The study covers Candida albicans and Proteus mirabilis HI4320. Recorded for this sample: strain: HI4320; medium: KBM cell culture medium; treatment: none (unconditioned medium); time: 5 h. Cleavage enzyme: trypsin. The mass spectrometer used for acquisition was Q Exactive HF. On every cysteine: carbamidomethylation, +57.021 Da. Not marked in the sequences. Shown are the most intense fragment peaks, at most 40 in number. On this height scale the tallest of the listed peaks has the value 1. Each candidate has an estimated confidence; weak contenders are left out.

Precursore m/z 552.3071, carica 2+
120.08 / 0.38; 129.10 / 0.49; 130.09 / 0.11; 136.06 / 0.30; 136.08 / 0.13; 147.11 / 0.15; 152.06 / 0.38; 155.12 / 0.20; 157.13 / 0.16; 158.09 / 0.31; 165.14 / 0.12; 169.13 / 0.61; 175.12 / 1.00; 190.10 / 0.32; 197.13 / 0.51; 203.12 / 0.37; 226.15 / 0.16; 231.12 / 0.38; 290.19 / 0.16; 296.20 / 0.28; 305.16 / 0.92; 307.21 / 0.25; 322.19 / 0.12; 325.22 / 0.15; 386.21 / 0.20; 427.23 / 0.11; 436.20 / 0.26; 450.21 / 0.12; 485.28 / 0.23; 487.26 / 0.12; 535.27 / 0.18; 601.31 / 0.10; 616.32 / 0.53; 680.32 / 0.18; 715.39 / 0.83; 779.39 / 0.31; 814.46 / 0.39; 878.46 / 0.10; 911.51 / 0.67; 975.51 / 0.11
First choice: KPVVMVGAM(+15.99)R
ID confidence: more likely than not, 80%
Lower-ranked matches: KPVVM(+15.99)VGAMR [less likely, 20%]
Protein: asparaginase (ansB, B4EVA1); Position in protein: 127-136; Taxon: Proteus mirabilis
Peak assignments for the first candidate: 158.09 (y(1)-NH3); 175.12 (y(1)); 226.15 (b(2)); 296.20 (PVV internal); 307.21 (b(3)-H2O); 325.22 (b(3)); 386.21 (y(4)-CH4SO); 427.23 (PVVM internal); 450.21 (y(4)); 485.28 (y(5)-CH4SO); 616.32 (y(6)-CH4SO); 680.32 (y(6)); 715.39 (y(7)-CH4SO); 779.39 (y(7)); 814.46 (y(8)-CH4SO); 878.46 (y(8)); 911.51 (y(9)-CH4SO); 975.51 (y(9))